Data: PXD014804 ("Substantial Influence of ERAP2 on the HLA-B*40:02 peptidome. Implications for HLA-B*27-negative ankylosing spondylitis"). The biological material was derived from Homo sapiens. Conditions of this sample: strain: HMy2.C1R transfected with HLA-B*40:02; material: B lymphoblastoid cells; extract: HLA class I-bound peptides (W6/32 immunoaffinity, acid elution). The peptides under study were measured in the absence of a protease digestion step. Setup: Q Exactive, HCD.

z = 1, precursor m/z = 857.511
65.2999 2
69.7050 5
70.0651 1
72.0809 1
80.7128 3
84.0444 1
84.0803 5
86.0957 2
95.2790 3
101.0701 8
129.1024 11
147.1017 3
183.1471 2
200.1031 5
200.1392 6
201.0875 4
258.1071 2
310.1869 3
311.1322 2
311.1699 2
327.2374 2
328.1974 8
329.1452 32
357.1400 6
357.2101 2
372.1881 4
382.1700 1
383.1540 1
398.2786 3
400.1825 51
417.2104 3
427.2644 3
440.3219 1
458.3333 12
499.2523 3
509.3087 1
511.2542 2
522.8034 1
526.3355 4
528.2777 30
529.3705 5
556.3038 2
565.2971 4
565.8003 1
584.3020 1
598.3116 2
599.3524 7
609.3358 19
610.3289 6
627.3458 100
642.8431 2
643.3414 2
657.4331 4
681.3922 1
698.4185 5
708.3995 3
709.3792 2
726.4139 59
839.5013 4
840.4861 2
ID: AEQAKVVL
Confidence: 99%
PTMs: none
Calculated monoisotopic mass: 856.5018 Da
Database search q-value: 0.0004
From protein: Protein C10 (C12orf57, Q99622)
Neutral mass: 856.504 Da
Fragment assignments: y4 = 458.33, y5 = 529.37, y6 = 657.43, b2 = 201.09, b3 = 329.15, b4 = 400.18, b5 = 528.28, b6 = 627.35, b7 = 726.41, y4-H2O = 440.32, b4-H2O = 382.17, b4-NH3 = 383.15, b5-NH3 = 511.25, b6-H2O = 609.34, b7-H2O = 708.40, a4 = 372.19, a6 = 599.35, a7 = 698.42, precursor-H2O = 839.50, precursor-NH3 = 840.49, int. QA = 200.10, int. AK = 200.14, int. EQ = 258.11, int. KVV = 327.24, int. QAK = 328.20, int. AKVV = 398.28, int. QAKV = 427.26, imm. V = 72.08, imm. E-H2O = 84.04, imm. K-NH3 = 84.08, imm. L/I = 86.10, imm. Q = 101.07